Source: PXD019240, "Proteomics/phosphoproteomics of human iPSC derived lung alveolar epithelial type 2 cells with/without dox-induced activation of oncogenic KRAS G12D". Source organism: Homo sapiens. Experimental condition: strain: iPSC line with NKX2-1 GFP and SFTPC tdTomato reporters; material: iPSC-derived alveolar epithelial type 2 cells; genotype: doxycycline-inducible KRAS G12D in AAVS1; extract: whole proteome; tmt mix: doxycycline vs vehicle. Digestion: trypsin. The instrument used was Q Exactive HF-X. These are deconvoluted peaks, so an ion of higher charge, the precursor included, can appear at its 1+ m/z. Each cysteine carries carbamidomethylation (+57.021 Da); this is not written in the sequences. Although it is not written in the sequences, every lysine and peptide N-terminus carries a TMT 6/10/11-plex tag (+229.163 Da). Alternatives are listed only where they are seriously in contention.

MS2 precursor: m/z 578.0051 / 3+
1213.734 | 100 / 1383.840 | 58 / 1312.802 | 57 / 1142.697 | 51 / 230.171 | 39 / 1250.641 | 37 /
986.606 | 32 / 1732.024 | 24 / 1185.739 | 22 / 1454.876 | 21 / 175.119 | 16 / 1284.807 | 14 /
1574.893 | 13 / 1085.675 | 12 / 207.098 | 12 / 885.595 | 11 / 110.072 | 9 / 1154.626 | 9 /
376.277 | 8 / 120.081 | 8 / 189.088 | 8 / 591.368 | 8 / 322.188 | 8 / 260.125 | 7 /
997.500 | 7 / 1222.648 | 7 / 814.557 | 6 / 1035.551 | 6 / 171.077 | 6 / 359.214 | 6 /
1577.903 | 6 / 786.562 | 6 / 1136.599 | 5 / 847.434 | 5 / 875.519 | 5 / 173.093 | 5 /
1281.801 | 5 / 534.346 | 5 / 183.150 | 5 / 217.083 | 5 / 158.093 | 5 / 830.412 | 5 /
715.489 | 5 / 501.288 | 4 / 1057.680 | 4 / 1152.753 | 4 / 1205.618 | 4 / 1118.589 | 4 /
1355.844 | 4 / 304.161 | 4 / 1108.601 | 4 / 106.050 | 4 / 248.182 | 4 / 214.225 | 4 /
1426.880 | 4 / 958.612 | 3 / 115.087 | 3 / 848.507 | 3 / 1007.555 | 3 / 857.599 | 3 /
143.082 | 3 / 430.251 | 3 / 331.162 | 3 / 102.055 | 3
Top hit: EAAQKVGAVAAATS
Reliability: 0.99
Modifications: only the fixed ones
Mass error: +0.1 ppm
Matched intensity: 63%
Bonds covered: 12 of 13
Taxon: Homo sapiens
Order taken from the database: Q4-K5
Explained peaks:
1213.734 | 100 [b_8] / 1383.840 | 58 [b_10] / 1312.802 | 57 [b_9] / 1142.697 | 51 [b_7] / 230.171 | 39 [whole tag] / 1250.641 | 37 [n/a] /
986.606 | 32 [b_5] / 1732.024 | 24 [n/a] / 1185.739 | 22 [a_8] / 1454.876 | 21 [b_11] / 175.119 | 16 [n/a] / 1284.807 | 14 [a_9] /
1574.893 | 13 [n/a] / 1085.675 | 12 [b_6] / 207.098 | 12 [y_2] / 885.595 | 11 [n/a] / 110.072 | 9 [n/a] / 1154.626 | 9 [n/a] /
376.277 | 8 [n/a] / 120.081 | 8 [n/a] / 189.088 | 8 [y_2-H2O] / 591.368 | 8 [n/a] / 322.188 | 8 [n/a] / 260.125 | 7 [y_3-H2O] /
997.500 | 7 [n/a] / 1222.648 | 7 [n/a] / 814.557 | 6 [n/a] / 1035.551 | 6 [n/a] / 171.077 | 6 [n/a] / 359.214 | 6 [b_1] /
1577.903 | 6 [n/a] / 786.562 | 6 [n/a] / 1136.599 | 5 [n/a] / 847.434 | 5 [n/a] / 875.519 | 5 [n/a] / 173.093 | 5 [internal AT] /
1281.801 | 5 [n/a] / 534.346 | 5 [n/a] / 183.150 | 5 [n/a] / 217.083 | 5 [n/a] / 158.093 | 5 [n/a] / 830.412 | 5 [n/a] /
715.489 | 5 [n/a] / 501.288 | 4 [b_3] / 1057.680 | 4 [a_6] / 1152.753 | 4 [n/a] / 1205.618 | 4 [n/a] / 1118.589 | 4 [n/a] /
1355.844 | 4 [a_10] / 304.161 | 4 [n/a] / 1108.601 | 4 [n/a] / 106.050 | 4 [y_1] / 248.182 | 4 [n/a] / 214.225 | 4 [n/a] /
1426.880 | 4 [a_11] / 958.612 | 3 [a_5] / 115.087 | 3 [internal AA-CO] / 848.507 | 3 [n/a] / 1007.555 | 3 [n/a] / 857.599 | 3 [n/a] /
143.082 | 3 [internal AA] / 430.251 | 3 [b_2] / 331.162 | 3 [y_4-H2O] / 102.055 | 3 [immonium E]